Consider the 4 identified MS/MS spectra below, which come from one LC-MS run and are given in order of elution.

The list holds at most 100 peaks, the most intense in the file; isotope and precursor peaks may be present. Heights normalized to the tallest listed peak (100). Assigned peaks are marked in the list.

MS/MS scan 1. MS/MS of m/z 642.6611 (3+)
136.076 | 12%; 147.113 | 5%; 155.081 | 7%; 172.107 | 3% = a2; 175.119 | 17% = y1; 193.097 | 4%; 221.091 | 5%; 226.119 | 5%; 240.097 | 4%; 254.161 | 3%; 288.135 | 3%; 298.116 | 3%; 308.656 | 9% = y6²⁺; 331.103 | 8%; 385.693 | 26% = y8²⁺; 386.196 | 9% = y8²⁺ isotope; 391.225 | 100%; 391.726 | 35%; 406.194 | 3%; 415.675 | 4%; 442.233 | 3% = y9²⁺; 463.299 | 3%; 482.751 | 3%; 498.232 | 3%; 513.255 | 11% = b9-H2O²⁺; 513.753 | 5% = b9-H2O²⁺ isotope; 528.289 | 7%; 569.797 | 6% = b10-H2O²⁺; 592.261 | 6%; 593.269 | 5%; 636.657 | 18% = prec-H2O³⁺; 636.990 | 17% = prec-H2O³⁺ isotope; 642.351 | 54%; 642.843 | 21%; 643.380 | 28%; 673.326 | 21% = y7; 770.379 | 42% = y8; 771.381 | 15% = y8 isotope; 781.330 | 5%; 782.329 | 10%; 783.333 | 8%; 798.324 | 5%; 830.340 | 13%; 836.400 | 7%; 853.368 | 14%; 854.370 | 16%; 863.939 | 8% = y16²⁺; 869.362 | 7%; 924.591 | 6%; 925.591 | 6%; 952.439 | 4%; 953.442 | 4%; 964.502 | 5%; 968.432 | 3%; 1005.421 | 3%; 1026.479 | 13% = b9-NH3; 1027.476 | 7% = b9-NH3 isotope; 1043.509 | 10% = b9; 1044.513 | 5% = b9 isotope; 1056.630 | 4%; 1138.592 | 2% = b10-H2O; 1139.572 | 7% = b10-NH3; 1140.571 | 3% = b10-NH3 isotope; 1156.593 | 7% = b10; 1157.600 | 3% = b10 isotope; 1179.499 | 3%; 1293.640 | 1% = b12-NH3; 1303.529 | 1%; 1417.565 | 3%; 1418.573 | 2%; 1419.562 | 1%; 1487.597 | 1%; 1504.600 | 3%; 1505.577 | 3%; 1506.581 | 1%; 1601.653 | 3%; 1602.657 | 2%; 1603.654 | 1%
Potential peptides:
#1 QAENTRTLELPGPSEAGR (confidence 90%)
Modified residues: none
Cleavages seen: 6 of 17

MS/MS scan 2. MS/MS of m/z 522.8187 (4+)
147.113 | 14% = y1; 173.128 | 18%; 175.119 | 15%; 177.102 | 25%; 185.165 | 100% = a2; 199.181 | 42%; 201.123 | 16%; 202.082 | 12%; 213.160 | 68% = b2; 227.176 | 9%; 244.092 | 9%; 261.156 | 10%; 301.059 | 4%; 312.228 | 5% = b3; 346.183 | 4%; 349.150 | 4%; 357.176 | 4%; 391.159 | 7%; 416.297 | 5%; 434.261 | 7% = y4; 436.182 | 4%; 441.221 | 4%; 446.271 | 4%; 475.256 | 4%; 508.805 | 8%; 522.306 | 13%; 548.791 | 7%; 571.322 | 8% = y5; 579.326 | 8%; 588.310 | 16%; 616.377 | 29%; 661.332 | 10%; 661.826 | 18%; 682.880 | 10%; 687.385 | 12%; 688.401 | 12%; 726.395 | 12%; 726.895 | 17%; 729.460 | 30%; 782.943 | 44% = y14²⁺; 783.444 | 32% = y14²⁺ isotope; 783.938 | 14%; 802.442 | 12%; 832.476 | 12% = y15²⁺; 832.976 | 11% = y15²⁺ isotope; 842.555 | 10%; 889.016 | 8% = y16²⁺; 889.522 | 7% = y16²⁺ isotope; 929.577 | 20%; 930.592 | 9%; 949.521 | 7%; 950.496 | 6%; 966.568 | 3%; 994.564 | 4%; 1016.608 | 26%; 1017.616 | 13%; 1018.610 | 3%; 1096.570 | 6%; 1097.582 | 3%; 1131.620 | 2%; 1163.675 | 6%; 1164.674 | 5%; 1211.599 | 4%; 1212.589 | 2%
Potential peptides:
#1 VLVLVPTRELGIQVHSVTK (confidence 90%)
Modified residues: none
Cleavages seen: 7 of 18
Another precursor seems to contribute: ISSNFSSIIAEKLR [z=3] - y1 at 175.119; b2 at 201.123; y3 at 416.297; y5 at 616.377; y6 at 729.460; y8 at 929.577; y9 at 1016.608; y10 at 1163.675

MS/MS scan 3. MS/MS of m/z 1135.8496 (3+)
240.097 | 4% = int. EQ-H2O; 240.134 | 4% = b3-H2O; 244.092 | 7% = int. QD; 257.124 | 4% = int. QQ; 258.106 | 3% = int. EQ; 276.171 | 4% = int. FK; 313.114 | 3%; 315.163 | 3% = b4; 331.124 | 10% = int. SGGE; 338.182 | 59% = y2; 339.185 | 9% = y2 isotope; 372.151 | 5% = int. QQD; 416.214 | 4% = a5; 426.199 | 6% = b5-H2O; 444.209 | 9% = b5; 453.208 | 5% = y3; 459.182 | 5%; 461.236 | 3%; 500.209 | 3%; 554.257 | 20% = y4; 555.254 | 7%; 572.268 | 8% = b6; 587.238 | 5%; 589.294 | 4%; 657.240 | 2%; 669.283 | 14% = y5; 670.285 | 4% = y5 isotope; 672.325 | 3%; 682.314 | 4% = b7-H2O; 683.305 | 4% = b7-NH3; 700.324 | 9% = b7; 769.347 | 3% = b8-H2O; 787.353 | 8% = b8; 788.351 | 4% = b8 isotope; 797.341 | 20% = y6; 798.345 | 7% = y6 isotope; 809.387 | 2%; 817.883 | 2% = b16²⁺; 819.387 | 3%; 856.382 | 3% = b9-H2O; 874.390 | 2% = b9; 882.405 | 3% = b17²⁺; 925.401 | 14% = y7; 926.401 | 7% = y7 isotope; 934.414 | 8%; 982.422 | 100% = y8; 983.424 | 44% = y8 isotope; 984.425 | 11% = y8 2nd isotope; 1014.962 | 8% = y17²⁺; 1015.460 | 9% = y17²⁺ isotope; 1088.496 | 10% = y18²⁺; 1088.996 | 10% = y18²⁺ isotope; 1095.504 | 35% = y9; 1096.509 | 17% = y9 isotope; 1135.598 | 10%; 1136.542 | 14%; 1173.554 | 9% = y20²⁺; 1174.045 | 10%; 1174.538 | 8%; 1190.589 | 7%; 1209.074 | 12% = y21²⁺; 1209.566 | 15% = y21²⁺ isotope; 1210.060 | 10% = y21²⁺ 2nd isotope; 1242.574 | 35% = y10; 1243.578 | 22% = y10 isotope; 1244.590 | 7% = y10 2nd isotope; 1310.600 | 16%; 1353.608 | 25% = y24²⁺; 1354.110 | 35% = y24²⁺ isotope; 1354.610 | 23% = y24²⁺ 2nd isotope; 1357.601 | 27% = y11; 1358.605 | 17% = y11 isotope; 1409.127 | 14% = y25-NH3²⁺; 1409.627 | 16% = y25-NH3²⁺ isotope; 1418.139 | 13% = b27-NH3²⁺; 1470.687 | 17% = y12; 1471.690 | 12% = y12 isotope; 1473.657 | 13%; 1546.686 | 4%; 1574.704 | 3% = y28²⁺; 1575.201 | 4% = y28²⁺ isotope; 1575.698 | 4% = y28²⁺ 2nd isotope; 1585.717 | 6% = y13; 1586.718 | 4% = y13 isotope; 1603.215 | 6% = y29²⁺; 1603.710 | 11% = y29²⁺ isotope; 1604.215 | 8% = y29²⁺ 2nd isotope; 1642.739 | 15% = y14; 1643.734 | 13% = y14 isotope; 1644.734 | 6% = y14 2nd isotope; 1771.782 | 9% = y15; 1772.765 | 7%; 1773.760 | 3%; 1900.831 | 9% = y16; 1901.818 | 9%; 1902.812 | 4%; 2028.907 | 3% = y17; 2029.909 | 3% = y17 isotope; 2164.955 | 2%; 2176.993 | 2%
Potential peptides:
#1 LSGGEQQSSDAGLFKEEGDLDFLGQQDTDYR (confidence 99%)
Modified residues: none
Cleavages seen: 27 of 30

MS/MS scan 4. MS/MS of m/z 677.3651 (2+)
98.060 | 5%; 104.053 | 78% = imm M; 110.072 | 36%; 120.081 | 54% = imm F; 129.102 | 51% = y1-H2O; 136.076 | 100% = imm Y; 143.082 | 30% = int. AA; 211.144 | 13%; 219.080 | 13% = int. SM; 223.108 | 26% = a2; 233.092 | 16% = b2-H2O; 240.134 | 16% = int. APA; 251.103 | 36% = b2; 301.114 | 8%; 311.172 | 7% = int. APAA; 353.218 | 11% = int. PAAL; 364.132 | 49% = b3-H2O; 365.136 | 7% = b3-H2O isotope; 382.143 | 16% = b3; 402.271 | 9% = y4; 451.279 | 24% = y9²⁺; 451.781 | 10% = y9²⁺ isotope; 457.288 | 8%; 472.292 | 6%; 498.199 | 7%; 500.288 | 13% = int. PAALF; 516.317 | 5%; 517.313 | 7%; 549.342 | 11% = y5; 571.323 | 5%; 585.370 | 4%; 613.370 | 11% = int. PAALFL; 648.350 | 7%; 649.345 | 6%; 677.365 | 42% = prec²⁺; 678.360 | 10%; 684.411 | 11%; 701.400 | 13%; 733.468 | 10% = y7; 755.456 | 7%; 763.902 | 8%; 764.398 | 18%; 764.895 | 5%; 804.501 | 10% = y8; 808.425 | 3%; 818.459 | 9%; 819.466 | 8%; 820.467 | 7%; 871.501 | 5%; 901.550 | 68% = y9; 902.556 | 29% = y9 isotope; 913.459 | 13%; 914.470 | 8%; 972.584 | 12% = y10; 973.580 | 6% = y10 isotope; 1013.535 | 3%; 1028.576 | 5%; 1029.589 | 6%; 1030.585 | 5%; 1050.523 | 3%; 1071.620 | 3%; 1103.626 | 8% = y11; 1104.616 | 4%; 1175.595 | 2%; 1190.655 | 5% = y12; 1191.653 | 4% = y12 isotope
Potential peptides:
#1 YSMAPAALFLAAK (confidence 99%)
Modified residues: none
Cleavages seen: 8 of 12

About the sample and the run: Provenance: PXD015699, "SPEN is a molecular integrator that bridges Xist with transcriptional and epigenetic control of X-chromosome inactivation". Sampled organism(s): Mus musculus. Sample details: material: nuclear extract; extract: GFP-trap immunoprecipitate. The proteins had been digested by trypsin. Acquired on Q Exactive HF-X with HCD.